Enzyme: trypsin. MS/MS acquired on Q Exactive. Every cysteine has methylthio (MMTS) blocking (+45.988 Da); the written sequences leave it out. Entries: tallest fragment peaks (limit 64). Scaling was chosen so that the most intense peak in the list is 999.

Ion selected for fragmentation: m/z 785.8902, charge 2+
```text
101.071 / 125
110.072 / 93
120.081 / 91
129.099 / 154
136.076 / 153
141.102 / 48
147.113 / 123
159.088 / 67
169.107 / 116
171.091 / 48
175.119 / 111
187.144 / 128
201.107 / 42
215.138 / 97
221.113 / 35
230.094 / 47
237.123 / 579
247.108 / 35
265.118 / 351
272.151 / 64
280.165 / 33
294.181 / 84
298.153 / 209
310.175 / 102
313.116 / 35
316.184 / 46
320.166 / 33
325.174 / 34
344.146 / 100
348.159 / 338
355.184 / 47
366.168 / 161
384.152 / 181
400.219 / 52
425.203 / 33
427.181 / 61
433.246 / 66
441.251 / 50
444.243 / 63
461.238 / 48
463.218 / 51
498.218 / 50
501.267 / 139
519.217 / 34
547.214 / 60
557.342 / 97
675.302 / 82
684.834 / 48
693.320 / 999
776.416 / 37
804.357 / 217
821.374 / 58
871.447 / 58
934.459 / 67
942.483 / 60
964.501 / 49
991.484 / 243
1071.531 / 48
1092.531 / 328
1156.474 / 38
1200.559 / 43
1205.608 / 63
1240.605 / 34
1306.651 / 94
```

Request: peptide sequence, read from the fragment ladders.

A precursor at m/z 785.8902 with charge 2+ means a neutral mass of 1569.766 Da.

y series, read from the C-terminus, beginning at water plus a proton (19.018):
y1 147.113: +128.095 = K
y2 310.175: +163.062 = Y
y3 425.203: +115.028 = D
y? 693.320: +268.117 = tentatively H + M, order unknown
y? 821.374: +128.054 = Q
y? 934.459: +113.085 = L/I
y? 991.484: +57.025 = G
y? 1092.531: +101.047 = T
y? 1205.608: +113.077 = L/I
y? 1306.651: +101.043 = T
Whole peptide (MH+) minus the last y ion: 264.12 = tentatively T + Y, order unknown

In the b series, reading runs from the N-terminus and begins at a proton (1.007):
b2 265.118: +264.111 = tentatively T + Y, order unknown
b3 366.168: +101.050 = T

These steps get as far as <264.111>TLTGLQ<268.117>DYK, leaving the gaps open. Leu and Ile weigh the same, so both are written L.

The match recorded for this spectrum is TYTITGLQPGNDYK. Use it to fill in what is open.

264.111 = TY (calculated 264.111)
268.117 = PGN (calculated 268.117)
Its calculated mass is 1569.767 Da, and the precursor gives 1569.766.

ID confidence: 0.99
What each peak is:
  693.320 y6
  237.123 a2
  265.118 b2
  348.159 b3-H2O
  1092.531 y10
  991.484 y9
  804.357 y7-NH3
  384.152 int. PGND
  366.168 b3
  136.076 imm Y
  187.144 int. TI-CO
  101.071 imm Q
  147.113 y1
  310.175 y2
  215.138 int. TI
  1306.651 y12
  934.459 y8
  1205.608 y11
  547.214 int. PGNDY
  821.374 y7
  400.219 int. TGLQ
  461.238 b4-H2O
  316.184 int. TIT
  247.108 b2-H2O
  425.203 y3